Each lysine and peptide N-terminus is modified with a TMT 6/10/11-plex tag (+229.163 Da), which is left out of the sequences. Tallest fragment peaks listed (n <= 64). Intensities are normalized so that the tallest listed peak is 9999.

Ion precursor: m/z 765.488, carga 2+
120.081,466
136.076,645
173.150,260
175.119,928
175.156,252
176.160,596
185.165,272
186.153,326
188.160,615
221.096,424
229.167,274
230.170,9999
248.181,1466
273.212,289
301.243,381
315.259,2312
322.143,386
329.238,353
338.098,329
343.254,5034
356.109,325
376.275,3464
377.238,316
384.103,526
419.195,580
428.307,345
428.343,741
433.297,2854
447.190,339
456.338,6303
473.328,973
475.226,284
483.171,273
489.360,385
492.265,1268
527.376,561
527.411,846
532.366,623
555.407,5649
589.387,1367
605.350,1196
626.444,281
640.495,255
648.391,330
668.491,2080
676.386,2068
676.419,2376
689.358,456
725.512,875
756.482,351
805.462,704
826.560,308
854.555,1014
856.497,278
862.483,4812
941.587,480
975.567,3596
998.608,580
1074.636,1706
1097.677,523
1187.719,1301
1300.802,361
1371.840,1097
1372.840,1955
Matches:
* LLVIGESGVGK: 99%
Mods: only the fixed ones
Matched intensity: 73%
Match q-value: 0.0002
Source protein: Rab-related protein 4 (Rab18, O18337)
Protein positions: 8-18
Taxon: Drosophila melanogaster
Measured neutral mass: 1528.961 Da
Marked peaks:
230.17: cleaved tag
315.26: a1
343.25: b1
376.28: y1
428.34: a2
433.30: y2
456.34: b2
527.41: a3
532.37: y3
555.41: b3
589.39: y4
640.50: a4
668.49: b4
676.42: y5
725.51: b5
756.48: p-18^2
805.46: y6
826.56: a6
854.56: b6
862.48: y7
941.59: b7
975.57: y8
998.61: b8
1074.64: y9
1097.68: b9
1187.72: y10

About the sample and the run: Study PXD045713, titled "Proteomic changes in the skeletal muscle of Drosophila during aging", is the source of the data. Species: Drosophila melanogaster. Sample conditions: run type: fraction series; strain: w1118; material: thorax (skeletal muscle), male; mixed conditions: age 1 week and 8 weeks; fraction: 11. Protease: trypsin. The measurements used Orbitrap Fusion as the mass spectrometer and HCD for fragmentation.